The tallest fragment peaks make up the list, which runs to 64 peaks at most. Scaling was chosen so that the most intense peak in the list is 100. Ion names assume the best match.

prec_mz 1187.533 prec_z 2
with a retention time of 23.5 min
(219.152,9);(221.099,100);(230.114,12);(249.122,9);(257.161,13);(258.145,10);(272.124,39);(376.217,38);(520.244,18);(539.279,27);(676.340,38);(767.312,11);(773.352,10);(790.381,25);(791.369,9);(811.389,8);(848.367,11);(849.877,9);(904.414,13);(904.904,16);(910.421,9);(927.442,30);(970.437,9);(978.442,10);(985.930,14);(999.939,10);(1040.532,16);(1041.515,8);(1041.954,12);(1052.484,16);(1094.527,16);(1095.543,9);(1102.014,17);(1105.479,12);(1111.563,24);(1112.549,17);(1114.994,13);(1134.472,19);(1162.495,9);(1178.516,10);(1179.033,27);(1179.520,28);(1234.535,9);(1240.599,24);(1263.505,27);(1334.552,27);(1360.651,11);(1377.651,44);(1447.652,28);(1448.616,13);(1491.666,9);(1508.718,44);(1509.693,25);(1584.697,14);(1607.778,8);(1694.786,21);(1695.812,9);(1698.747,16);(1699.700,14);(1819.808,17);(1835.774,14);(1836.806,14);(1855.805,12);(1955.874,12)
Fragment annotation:
y11: 1377.651
y12: 1508.718
b3: 272.124
y5: 676.340
y3: 376.217
y7: 927.442
b13: 1447.652
prec-17^2: 1179.033
b11: 1263.505
y4: 539.279
b12: 1334.552
y6: 790.381
y9: 1111.563
y10: 1240.599
y14: 1694.786
b10: 1134.472
b5: 520.244
y9-17: 1094.527
y8: 1040.532
b15: 1698.747
b16: 1835.774
y15-18: 1836.806
b14: 1584.697
y2-18: 257.161
int TQ: 230.114
y16: 1955.874
b18-17^2: 1041.954
b19-18^2: 1105.479
b8-18: 848.367
y11-17: 1360.651
b7: 767.312
b17^2: 999.939
y2-17: 258.145
y16^2: 978.442
y6-17: 773.352
prec-18^2: 1178.516
y12-17: 1491.666
int FT: 249.122
b15^2: 849.877
y7-17: 910.421
y13: 1607.778
Assignment: GDVFTC(+57.02)SVMHEALHNHYTQK
Conf.: 90%
Elemental formula: C102H152N30O32S2
Theoretical neutral mass: 2373.0630 Da
Explained intensity: 66%
Observed mass: 2373.051 Da

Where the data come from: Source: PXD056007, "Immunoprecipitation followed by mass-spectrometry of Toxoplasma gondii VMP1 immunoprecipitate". The origin of the sample is Toxoplasma gondii RH. Conditions of this sample: strain: RH TIR1; material: tachyzoites grown in human foreskin fibroblasts; genotype: VMP1 auxin-inducible degron, HA-tagged; treatment: no auxin (IAA); time: 48 h post-infection; extract: anti-HA immunoprecipitate. The enzyme used for digestion was trypsin. MS instrument: Q Exactive HF | fragmentation: HCD.